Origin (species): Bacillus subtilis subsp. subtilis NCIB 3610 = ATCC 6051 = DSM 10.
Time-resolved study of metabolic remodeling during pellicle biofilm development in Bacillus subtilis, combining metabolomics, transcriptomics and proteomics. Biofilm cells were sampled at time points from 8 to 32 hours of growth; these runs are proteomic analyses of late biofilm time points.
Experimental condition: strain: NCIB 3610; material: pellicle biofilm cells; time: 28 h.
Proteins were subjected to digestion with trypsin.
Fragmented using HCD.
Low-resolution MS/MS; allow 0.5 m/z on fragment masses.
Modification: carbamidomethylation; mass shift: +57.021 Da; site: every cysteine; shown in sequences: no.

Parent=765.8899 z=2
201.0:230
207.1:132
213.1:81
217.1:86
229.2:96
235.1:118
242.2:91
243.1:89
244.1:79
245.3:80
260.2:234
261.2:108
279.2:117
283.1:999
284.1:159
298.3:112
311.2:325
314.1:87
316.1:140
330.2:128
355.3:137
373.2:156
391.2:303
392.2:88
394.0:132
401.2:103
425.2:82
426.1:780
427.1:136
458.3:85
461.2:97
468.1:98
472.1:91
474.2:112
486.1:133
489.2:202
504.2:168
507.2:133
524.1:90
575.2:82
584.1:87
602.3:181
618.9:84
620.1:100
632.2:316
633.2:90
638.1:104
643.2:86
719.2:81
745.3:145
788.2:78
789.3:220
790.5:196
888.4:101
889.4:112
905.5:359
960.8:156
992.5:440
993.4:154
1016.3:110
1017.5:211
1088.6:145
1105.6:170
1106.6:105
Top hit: FYDLSCLGAIMIK
Conf.: near certain
Molecular formula: C70H111N15O19S2; Theoretical neutral mass: 1529.7622 Da; Bonds covered: 9 of 12; Measured neutral mass: 1529.765 Da
Interpreted peaks:
201.0:230 "n/a"
207.1:132 "n/a"
213.1:81 "n/a"
217.1:86 "n/a"
229.2:96 "n/a"
235.1:118 "n/a"
242.2:91 "y2-H2O"
243.1:89 "n/a"
244.1:79 "n/a"
245.3:80 "n/a"
260.2:234 "y2"
261.2:108 "n/a"
279.2:117 "n/a"
283.1:999 "a2"
284.1:159 "n/a"
298.3:112 "n/a"
311.2:325 "b2"
314.1:87 "n/a"
316.1:140 "n/a"
330.2:128 "n/a"
355.3:137 "n/a"
373.2:156 "y3-H2O or y7^2+"
391.2:303 "y3"
392.2:88 "y3 isotope"
394.0:132 "n/a"
401.2:103 "n/a"
425.2:82 "n/a"
426.1:780 "b3"
427.1:136 "b3 isotope"
458.3:85 "n/a"
461.2:97 "n/a"
468.1:98 "n/a"
472.1:91 "n/a"
474.2:112 "n/a"
486.1:133 "n/a"
489.2:202 "n/a"
504.2:168 "y4"
507.2:133 "n/a"
524.1:90 "n/a"
575.2:82 "y5"
584.1:87 "n/a"
602.3:181 "n/a"
618.9:84 "n/a"
620.1:100 "n/a"
632.2:316 "y6"
633.2:90 "y6 isotope"
638.1:104 "n/a"
643.2:86 "n/a"
719.2:81 "n/a"
745.3:145 "n/a"
788.2:78 "n/a"
789.3:220 "n/a"
790.5:196 "n/a"
888.4:101 "n/a"
889.4:112 "n/a"
905.5:359 "y8"
960.8:156 "n/a"
992.5:440 "y9"
993.4:154 "y9 isotope"
1016.3:110 "n/a"
1017.5:211 "n/a"
1088.6:145 "y10-NH3"
1105.6:170 "y10"
1106.6:105 "y10 isotope"